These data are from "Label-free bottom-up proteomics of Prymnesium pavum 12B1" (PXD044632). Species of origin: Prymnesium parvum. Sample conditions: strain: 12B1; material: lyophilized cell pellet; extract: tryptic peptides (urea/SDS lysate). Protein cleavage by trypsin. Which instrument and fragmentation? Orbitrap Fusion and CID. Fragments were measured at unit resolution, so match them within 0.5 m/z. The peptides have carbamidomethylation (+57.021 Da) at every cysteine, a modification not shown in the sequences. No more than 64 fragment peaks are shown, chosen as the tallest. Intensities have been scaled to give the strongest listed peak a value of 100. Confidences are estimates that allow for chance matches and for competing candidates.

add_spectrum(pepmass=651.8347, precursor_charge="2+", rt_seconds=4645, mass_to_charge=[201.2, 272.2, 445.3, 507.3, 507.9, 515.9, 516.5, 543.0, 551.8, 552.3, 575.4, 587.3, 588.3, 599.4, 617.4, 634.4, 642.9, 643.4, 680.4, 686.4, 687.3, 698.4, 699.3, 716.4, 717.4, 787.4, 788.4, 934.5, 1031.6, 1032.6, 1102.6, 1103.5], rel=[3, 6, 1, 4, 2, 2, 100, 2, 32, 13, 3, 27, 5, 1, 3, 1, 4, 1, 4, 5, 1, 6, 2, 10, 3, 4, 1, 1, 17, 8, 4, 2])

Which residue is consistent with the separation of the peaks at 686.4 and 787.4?
The distance between the peaks is 101.0, which fits the residue mass of threonine (T), 101.0.

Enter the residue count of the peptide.
It contains 12 residues.

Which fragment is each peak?
- 587.3: y5
- 686.4: y6
- 787.4: y7
- 1031.6: y9
- 1102.6: y10
- 551.8: y10++
- 201.2: b2
- 617.4: b6
- 716.4: b7
- 599.4: b6-H2O
- 698.4: b7-H2O
- 516.5: y9++ or b5
- 642.9: prec-H2O++
- 588.3: y5 13C
- 687.3: y6 13C
- 699.3: b7-H2O 13C
- 717.4: b7 13C
- 788.4: y7 13C
- 1032.6: y9 13C
- 1103.5: y10 13C

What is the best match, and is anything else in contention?
SIAPFTVPAEDR
ID confidence: confident, 99%

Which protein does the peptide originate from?
GS catalytic domain-containing protein (AB1Y20_016737, A0AB34IBY2), residues 488 to 499 (shared; other genes: 1).

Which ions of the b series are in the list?
b2, b6 and b7.